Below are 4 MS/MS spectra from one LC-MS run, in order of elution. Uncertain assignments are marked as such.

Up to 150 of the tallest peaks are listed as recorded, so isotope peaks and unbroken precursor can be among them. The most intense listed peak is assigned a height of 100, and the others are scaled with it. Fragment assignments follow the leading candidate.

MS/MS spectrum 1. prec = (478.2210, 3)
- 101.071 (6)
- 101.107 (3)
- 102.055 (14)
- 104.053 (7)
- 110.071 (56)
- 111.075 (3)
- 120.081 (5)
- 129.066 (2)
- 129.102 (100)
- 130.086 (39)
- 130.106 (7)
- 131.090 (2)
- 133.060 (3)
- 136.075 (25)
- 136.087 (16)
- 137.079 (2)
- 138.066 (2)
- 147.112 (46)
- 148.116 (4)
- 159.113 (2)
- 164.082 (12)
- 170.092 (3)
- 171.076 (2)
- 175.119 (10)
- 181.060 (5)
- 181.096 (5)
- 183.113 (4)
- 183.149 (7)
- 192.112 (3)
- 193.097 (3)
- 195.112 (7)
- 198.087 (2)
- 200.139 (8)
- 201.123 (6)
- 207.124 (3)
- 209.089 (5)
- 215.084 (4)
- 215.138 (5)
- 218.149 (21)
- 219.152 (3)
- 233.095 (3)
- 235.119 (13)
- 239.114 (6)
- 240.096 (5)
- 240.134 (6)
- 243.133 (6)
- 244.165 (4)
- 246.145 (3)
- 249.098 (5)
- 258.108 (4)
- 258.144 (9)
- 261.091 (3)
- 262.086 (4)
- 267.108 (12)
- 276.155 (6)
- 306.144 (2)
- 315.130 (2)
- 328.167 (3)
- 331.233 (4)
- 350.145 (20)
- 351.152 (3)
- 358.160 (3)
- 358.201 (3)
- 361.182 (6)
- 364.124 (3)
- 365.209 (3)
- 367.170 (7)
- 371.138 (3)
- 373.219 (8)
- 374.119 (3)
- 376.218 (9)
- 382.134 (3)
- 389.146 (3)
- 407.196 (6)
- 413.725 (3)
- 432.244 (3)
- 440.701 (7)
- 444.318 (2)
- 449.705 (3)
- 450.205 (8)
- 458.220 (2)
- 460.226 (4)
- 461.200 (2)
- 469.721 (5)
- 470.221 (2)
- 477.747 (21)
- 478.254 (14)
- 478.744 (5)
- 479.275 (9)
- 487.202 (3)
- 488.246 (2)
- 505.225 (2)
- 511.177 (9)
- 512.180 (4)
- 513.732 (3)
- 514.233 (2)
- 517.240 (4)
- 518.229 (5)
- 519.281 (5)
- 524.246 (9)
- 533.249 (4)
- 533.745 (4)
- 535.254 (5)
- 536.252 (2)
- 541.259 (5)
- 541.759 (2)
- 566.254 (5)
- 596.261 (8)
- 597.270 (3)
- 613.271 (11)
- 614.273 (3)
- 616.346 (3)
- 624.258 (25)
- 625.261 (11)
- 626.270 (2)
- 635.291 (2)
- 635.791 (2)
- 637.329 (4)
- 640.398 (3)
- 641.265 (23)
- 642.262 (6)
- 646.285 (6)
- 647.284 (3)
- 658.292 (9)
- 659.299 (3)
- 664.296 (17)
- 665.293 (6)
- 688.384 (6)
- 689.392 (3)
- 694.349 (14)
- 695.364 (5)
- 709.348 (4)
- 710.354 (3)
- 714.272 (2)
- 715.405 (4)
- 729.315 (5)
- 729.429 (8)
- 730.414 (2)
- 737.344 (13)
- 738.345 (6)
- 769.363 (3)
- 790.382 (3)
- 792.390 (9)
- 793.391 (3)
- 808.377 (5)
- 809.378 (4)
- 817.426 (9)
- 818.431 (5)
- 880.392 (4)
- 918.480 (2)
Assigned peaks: 129.102 y1-H2O, 110.071 imm(H), 147.112 y1, 130.086 y1-NH3, 136.075 imm(Y), 641.265 b5, 350.145 b3, 664.296 y5, 136.087 a1, 102.055 imm(E), 235.119 b2, 164.082 b1, 613.271 a5, 258.144 y2-H2O, 792.390 y6, 104.053 imm(M), 130.106 y1-H2O M+1, 440.701 b7-H2O++, 276.155 y2, 646.285 y5-H2O, 407.196 y3, 101.071 imm(Q), 469.721 y7-NH3++, 518.229 y4-NH3, 535.254 y4, 533.745 y8-NH3++, 148.116 y1 M+1, 880.392 b7-H2O, 517.240 y4-H2O, 533.249 y8-H2O++, 614.273 a5 M+1, 389.146 internal-EQM, 351.152 b3 M+1, 449.705 b7++, 513.732 b8++, 647.284 y5-H2O M+1, 371.138 internal-EQM-H2O, 101.107 imm(K), 769.363 b6, 793.391 y6 M+1, 111.075 imm(H) M+1, 207.124 a2, 470.221 y7-NH3++ M+1, 514.233 b8++ M+1, 635.791 y10++ M+1, 315.130 internal-ADQ, 137.079 imm(Y) M+1, 505.225 b8-NH3++, 131.090 y1-NH3 M+1, 635.291 y10++
Sequences that fit:
- [+26.0157]-HADQYKEQMEK (highly likely)

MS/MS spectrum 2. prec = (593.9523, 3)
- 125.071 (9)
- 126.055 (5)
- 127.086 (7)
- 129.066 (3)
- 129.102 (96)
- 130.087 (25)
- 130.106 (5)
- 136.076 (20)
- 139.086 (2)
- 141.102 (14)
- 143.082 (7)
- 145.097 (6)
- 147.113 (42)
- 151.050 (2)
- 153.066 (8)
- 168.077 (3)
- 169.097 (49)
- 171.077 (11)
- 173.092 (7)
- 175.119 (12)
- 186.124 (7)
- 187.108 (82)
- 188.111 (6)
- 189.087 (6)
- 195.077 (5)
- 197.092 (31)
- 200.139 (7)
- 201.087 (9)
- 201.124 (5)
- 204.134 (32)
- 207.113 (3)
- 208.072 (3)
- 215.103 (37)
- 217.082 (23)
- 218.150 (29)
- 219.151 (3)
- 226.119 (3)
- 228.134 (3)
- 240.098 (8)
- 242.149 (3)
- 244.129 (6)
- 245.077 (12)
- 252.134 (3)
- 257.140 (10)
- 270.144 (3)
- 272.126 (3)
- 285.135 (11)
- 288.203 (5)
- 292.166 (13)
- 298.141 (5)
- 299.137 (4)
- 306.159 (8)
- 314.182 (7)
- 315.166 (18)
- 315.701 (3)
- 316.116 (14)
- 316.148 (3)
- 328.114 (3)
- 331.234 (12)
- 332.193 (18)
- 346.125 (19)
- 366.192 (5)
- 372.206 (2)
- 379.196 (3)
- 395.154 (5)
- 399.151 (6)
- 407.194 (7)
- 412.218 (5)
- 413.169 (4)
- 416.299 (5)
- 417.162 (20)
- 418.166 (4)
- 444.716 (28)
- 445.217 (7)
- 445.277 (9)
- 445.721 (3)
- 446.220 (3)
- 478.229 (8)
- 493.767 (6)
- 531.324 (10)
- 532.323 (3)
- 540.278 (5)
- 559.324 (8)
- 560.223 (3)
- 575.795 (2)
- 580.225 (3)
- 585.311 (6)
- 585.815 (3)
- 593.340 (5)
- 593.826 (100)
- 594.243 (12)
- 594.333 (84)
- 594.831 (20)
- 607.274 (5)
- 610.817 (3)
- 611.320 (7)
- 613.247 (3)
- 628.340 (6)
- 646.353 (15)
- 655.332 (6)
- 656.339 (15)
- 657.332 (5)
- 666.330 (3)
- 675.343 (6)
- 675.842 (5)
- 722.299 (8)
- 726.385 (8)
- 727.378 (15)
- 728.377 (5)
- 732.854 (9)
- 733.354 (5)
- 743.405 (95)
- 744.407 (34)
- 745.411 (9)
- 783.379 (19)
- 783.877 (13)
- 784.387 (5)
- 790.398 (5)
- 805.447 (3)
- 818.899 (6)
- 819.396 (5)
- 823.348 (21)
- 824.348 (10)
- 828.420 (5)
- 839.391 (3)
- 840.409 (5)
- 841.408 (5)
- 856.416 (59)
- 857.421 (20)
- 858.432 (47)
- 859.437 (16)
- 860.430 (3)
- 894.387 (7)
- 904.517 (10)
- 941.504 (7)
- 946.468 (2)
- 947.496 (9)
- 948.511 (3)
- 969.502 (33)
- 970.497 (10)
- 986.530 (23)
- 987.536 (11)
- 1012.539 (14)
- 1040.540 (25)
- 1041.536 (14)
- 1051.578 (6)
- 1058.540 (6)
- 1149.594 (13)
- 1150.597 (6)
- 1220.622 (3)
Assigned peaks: 129.102 y1-H2O, 743.405 y7, 187.108 a2, 858.432 y8, 147.113 y1, 215.103 b2, 744.407 y7 M+1, 969.502 y9-NH3, 204.134 y2, 197.092 b2-H2O, 130.087 y1-NH3, 217.082 internal-TD, 986.530 y9, 417.162 internal-ATDE, 136.076 imm(Y), 346.125 internal-TDE, 783.379 y14++, 332.193 y3, 315.166 y3-NH3, 859.437 y8 M+1, 646.353 y6, 316.116 internal-DEA, 1149.594 y10, 292.166 internal-YK, 783.877 y14++ M+1, 245.077 internal-DE, 987.536 y9 M+1, 970.497 y9-NH3 M+1, 732.854 y13++, 445.277 y4, 745.411 y7 M+2, 201.087 internal-EA, 559.324 y5, 726.385 y7-NH3, 478.229 internal-AYKD, 186.124 y2-H2O, 314.182 y3-H2O, 173.092 internal-AT, 407.194 internal-YKD, 200.139 internal-NL-CO, 145.097 internal-AT-CO, 675.343 y12++, 628.340 y6-H2O, 493.767 y9++, 189.087 internal-TD-CO, 1150.597 y10 M+1, 244.129 internal-KD, 818.899 y15++, 188.111 a2 M+1, 298.141 b3-H2O, 819.396 y15++ M+1, 675.842 y12++ M+1, 412.218 internal-PSNL, 733.354 y13++ M+1, 540.278 internal-PSNLQ, 130.106 y1-H2O M+1, 418.166 internal-ATDE M+1, 413.169 b4-H2O, 299.137 internal-PSN, 610.817 y11++, 228.134 internal-NL, 560.223 b5, 666.330 y12-H2O++, 1220.622 y11, 242.149 internal-LQ, 328.114 internal-TDE-H2O, 316.148 b3, 613.247 b6-H2O, 372.206 y7++
Sequences that fit:
- [+42.0106]-TATDEAYKDPSNLQGK (highly likely)

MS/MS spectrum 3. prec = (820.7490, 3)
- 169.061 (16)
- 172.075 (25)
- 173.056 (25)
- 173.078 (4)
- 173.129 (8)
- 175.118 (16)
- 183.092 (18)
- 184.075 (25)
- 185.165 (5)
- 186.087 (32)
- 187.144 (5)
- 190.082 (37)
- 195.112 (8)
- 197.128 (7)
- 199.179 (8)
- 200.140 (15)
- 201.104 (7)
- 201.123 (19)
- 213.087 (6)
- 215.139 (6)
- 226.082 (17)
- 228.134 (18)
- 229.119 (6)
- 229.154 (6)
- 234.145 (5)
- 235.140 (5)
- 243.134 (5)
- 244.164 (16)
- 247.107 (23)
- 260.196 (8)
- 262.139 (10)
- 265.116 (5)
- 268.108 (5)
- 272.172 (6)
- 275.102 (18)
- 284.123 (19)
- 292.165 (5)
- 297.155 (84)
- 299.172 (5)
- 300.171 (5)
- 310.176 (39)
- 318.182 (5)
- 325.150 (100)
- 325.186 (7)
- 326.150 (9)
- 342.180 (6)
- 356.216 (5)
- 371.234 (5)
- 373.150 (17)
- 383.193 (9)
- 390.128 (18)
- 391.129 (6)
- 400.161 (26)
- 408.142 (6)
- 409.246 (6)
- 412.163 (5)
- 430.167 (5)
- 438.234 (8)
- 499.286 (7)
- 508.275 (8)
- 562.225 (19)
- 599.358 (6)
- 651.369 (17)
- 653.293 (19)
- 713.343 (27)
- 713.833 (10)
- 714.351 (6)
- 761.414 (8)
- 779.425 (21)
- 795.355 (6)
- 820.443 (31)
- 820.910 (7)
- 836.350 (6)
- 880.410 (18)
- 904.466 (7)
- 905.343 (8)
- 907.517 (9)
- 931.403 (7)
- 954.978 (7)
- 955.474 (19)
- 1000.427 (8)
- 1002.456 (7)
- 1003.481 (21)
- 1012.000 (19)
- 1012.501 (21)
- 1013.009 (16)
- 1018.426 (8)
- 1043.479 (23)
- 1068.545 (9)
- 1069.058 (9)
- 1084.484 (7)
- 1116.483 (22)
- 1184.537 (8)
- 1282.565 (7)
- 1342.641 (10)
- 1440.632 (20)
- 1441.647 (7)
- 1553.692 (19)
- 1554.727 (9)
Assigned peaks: 325.150 b4, 297.155 a4, 310.176 y2, 1012.501 y16++ M+1, 1003.481 y16-NH3++, 779.425 y6, 1440.632 b13, 1012.000 y16++, 1553.692 b14, 651.369 y5, 226.082 b3, 1013.009 y16++ M+2, 169.061 b2, 326.150 b4 M+1, 907.517 y7, 1068.545 y17++, 438.234 b5, 761.414 y6-H2O, 904.466 y14++, 954.978 y15++, 1441.647 b13 M+1, 499.286 internal-EIKQ, 409.246 y3, 292.165 y2-H2O
Sequences that fit:
- AN[-17.0265]GVLNTEDREEEIKQIEVYK (about even)

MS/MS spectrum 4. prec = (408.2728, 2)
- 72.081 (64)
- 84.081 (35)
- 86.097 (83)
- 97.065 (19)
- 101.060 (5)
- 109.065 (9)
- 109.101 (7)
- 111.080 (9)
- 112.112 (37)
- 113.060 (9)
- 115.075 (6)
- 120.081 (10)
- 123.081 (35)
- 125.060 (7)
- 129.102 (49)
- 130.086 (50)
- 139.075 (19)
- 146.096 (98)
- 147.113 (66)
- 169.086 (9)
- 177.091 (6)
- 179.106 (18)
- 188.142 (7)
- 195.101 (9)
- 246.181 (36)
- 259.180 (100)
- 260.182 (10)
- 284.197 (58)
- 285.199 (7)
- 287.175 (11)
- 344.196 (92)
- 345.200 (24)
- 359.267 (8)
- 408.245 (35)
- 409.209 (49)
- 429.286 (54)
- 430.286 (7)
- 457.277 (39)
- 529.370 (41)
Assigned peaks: 259.180 a2, 344.196 b3, 86.097 imm(L/I), 147.113 y1, 72.081 imm(V), 284.197 internal-GLL, 429.286 a4, 130.086 y1-NH3, 129.102 y1-H2O, 529.370 y5, 457.277 b4, 112.112 a1, 246.181 y2, 84.081 imm(K-NH3), 345.200 b3 M+1, 287.175 b2, 120.081 imm(F), 260.182 a2 M+1, 359.267 y3, 430.286 a4 M+1, 285.199 internal-GLL M+1
Sequences that fit:
- [+26.0157]-LFGLLVK (highly likely)

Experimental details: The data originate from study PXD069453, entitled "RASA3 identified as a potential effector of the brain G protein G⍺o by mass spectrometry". Organism(s): Mus musculus. Whole brain lysate pretreated with GDP or GTPγS; anti-Gαo or control IgG crosslinked-bead IP; short SDS-PAGE gel plug, in-gel trypsin digestion; nanoACQUITY UPLC C18, Q Exactive Plus DDA HCD. The sample: material: whole brain lysate immunoprecipitate; treatment: anti-Gαo IP, GTPγS; dose: 100 µM nucleotide; extract: gel plug in-gel tryptic digest. The proteins underwent trypsin digestion. The spectra were recorded on Q Exactive Plus.